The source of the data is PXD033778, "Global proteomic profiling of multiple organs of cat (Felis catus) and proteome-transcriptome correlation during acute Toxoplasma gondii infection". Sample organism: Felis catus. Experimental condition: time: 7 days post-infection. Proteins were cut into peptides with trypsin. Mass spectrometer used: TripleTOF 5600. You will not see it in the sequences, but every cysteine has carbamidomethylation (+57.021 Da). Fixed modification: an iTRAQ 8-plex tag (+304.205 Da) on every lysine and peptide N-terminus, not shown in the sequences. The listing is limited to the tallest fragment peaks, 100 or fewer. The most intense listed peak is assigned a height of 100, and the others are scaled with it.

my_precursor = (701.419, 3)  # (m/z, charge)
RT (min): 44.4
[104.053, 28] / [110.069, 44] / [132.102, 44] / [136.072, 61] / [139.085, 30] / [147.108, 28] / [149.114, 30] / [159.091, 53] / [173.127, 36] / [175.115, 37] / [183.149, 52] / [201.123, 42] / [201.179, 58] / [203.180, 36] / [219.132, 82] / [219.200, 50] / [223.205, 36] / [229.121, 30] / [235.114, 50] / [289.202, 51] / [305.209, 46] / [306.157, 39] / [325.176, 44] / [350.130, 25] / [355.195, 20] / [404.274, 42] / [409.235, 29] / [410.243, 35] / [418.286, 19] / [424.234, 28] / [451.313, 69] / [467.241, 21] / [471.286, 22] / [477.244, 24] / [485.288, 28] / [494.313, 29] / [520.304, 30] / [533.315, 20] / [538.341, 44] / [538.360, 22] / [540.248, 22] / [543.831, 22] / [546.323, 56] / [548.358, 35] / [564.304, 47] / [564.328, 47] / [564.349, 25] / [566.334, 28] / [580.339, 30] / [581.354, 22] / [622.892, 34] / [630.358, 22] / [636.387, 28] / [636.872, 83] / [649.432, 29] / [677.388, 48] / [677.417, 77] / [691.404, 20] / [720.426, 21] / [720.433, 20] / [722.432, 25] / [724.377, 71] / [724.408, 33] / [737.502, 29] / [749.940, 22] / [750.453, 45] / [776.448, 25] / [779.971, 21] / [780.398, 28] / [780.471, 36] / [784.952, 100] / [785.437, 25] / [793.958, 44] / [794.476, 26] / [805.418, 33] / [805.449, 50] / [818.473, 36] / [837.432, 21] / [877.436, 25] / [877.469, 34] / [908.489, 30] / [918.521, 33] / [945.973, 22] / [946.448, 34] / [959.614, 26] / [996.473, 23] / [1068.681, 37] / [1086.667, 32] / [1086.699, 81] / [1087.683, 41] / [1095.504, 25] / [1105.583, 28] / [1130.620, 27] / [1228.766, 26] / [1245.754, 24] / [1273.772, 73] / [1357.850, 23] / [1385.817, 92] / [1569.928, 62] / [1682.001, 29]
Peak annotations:
y1 +L: 132.102
y2 +S: 219.132
b1 +K: 737.502
b3^2+ +YS: 494.313
b4 +V: 1086.667
b4^2+: 543.831
b5^2+ +W: 636.872
b6 +I: 1385.817
b8^2+ +GG: 750.453
b9^2+ +S: 793.958
y2-H2O: 201.123
b4-H2O: 1068.681
b9-H2O^2+: 784.952
b9-NH3^2+: 785.437
b10-H2O: 1682.001
a3: 959.614
Imm-Y: 136.072
Imm-W: 159.091
intact tag: 305.209
Sequence: KYSVWIGGSILASL
P(correct): 0.99
Mods: only the fixed ones | Molecular formula: C85[13C]14H160N22[15N]2O25 | Matched intensity: 25% | Cleavages seen: 9 of 13 | Order not shown by the fragments: Y2-S3, I10-A12